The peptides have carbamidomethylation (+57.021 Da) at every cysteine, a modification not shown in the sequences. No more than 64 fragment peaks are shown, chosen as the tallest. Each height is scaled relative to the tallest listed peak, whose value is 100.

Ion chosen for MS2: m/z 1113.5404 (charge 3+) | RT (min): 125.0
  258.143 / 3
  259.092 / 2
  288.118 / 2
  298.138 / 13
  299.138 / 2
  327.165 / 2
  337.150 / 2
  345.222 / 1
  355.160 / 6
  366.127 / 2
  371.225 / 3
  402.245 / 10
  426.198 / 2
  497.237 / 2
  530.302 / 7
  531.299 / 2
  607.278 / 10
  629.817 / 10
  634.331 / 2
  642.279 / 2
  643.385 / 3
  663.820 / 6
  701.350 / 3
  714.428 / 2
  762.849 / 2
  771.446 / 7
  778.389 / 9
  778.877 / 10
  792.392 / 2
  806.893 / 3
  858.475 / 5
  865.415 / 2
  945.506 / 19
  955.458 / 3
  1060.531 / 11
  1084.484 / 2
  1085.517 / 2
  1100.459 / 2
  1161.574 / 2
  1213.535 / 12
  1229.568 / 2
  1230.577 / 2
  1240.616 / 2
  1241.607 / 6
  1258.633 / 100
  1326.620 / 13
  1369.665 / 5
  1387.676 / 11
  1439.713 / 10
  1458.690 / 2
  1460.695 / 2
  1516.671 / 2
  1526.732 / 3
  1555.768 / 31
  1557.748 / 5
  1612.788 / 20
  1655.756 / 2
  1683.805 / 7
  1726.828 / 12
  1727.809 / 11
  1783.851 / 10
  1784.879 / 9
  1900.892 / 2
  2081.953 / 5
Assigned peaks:
| m/z | ion |
|---|---|
| 345.222 | y3 |
| 402.245 | y4 |
| 530.302 | y5 |
| 643.385 | y6 |
| 714.428 | y7 |
| 771.446 | y8 |
| 858.475 | y9 |
| 945.506 | y10 |
| 1060.531 | y11 |
| 1161.574 | y12 |
| 1258.633 | y13 |
| 629.817 | y13(2+) |
| 1387.676 | y14 |
| 1458.690 | y15 |
| 1555.768 | y16 |
| 778.389 | y16(2+) |
| 1612.788 | y17 |
| 806.893 | y17(2+) |
| 1683.805 | y18 |
| 634.331 | b6 |
| 792.392 | b8 |
| 955.458 | b9 |
| 1213.535 | b11 |
| 607.278 | b11(2+) |
| 1326.620 | b12 |
| 663.820 | b12(2+) |
| 1439.713 | b13 |
| 1526.732 | b14 |
| 1726.828 | b16 |
| 1783.851 | b17 |
| 1240.616 | y13-18 |
| 1241.607 | y13-17 |
| 1369.665 | y14-18 |
| 258.143 | b5-18(2+) |
| 1460.695 | b29-17(2+) |
| 259.092 | int EE |
| 288.118 | int SEA |
| 298.138 | int PAE |
| 355.160 | int EAGP |
Rank 1: LPHNATTGYEELLSEAGPAEPTDSSGALQGGLR
Confidence in the match: 0.99
Alternatives: nothing close
Molecular formula: C142H224N40O53; Explained intensity: 82%; Bonds covered: 23 of 32; Taxon: Mus musculus

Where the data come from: Sample origin: Mus musculus. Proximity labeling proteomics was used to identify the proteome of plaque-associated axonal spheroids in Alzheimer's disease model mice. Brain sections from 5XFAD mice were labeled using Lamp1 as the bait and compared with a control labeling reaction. Digestion: trypsin. Measured on Q Exactive (HCD).